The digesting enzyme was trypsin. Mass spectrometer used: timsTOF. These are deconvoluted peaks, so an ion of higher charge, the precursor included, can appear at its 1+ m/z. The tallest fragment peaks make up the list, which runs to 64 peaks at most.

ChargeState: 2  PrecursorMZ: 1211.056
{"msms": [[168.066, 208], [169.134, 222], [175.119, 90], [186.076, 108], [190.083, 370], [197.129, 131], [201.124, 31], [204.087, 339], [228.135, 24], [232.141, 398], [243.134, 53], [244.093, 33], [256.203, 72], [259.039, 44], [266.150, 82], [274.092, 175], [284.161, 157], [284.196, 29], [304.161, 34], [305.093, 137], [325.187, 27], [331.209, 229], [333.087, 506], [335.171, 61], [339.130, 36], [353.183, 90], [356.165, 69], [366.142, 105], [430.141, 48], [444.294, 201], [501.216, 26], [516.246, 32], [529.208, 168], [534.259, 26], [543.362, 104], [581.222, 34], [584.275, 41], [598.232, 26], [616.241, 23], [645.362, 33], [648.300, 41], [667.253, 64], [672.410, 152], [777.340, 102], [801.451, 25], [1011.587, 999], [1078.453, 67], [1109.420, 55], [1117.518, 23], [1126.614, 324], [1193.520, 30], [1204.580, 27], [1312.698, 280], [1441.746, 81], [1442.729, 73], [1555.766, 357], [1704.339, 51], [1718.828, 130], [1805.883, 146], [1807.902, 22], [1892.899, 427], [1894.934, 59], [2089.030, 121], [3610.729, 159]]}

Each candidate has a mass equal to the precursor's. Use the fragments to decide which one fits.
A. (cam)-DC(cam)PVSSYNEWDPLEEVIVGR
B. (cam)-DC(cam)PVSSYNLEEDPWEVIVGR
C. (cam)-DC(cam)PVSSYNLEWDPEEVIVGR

Option A. Match counts for b and y ions: 21 for A, 16 for B and 17 for C.

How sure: probable, 85%
Not ruled out: D(cam)C(cam)PVSSYNEWDPLEEVIVGR (outside chance, 5%)
Fragment annotation, taking the likeliest candidate: 169.134 -> int PV-CO, 175.119 -> y1, 197.129 -> int PV, 232.141 -> y2, 243.134 -> int LE, 244.093 -> int NE, 266.150 -> int PVS-H2O, 284.161 -> int PVS, 305.093 -> a2, 331.209 -> y3, 333.087 -> b2, 430.141 -> b3, 444.294 -> y4, 501.216 -> a4, 529.208 -> b4, 534.259 -> int PVSSY, 543.362 -> y5, 598.232 -> b5-H2O, 616.241 -> b5, 648.300 -> int PVSSYN, 672.410 -> y6, 801.451 -> y7, 1011.587 -> y9, 1109.420 -> b9, 1126.614 -> y10, 1312.698 -> y11, 1441.746 -> y12, 1555.766 -> y13, 1718.828 -> y14, 1805.883 -> y15, 1892.899 -> y16, 2089.030 -> y18